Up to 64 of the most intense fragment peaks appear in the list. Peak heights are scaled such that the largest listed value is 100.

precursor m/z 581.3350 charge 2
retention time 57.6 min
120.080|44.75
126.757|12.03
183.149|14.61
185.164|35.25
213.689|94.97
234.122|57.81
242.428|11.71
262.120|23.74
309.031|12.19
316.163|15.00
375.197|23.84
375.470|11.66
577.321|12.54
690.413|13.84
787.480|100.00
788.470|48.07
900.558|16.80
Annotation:
120.080 immonium F
234.122 a(2)+
262.120 b(2)+
375.197 b(3)+
577.321 y(5)+
690.413 y(6)+
787.480 y(7)+
900.558 y(8)+
Likeliest peptide: NFLPLLTSTR
Confidence: 90%
Mods: none | Error: +0.1 ppm | Bond coverage: 4 of 9 | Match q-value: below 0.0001 | Protein: Broad-specificity linear acyl-CoA dehydrogenase FadE5 (fadE5, O53666) | Protein positions: 584-593 | Protein's organism: Mycobacterium tuberculosis | Neutral mass: 1160.655 Da | Order taken from the database: N1-F2, L6-R10

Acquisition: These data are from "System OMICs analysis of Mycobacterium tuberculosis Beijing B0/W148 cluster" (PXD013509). Taxonomy: Mycobacterium tuberculosis. The sample: material: cells; medium: Middlebrook 7H9 with OADC; extract: whole-cell lysate, in-gel trypsin digest. Proteins were proteolysed with trypsin. The instrument in this experiment was Q Exactive.